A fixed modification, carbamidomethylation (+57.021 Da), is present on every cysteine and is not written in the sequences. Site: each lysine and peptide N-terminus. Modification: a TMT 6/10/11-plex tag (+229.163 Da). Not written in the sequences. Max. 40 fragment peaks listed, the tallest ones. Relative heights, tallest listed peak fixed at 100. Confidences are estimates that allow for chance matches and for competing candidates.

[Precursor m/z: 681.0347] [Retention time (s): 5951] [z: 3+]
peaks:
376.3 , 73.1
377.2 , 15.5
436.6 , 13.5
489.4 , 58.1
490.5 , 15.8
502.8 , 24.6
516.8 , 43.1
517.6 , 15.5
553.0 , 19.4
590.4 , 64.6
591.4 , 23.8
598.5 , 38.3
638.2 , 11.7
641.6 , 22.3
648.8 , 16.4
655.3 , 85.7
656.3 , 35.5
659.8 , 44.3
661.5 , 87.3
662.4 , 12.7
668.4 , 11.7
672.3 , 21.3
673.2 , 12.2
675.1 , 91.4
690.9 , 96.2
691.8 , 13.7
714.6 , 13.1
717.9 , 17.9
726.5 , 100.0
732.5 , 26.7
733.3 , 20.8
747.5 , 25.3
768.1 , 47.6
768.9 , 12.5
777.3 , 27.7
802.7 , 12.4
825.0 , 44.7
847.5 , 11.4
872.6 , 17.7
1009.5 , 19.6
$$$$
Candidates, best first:
* AFLSSHCYNAATIK | high, 99%
Calculated mass: 2040.0868 Da | Explained intensity: 69% | Protein match: Inhibitor of Bruton tyrosine kinase (IBTK, Q9P2D0) | Location: 35-48 | Organism: Homo sapiens
Fragment annotation:
376.3: y1
489.4: y2
590.4: y3
661.5: y4
732.5: y5
1009.5: y7
872.6: b6
516.8: b7^2
598.5: b8^2
655.3: b9^2
690.9: b10^2
726.5: b11^2
777.3: b12^2
768.1: b12-H2O^2
675.1: prec-H2O^3
377.2: y1 M+1
490.5: y2 M+1
591.4: y3 M+1
662.4: y4 M+1

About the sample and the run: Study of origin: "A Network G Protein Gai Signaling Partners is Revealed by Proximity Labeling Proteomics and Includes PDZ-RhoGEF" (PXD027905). Sample source (organism): Homo sapiens. Digestion of the proteins employed trypsin. Fragment spectra were generated by CID and measured on Orbitrap Fusion. Expect fragment mass errors of up to 0.5 m/z.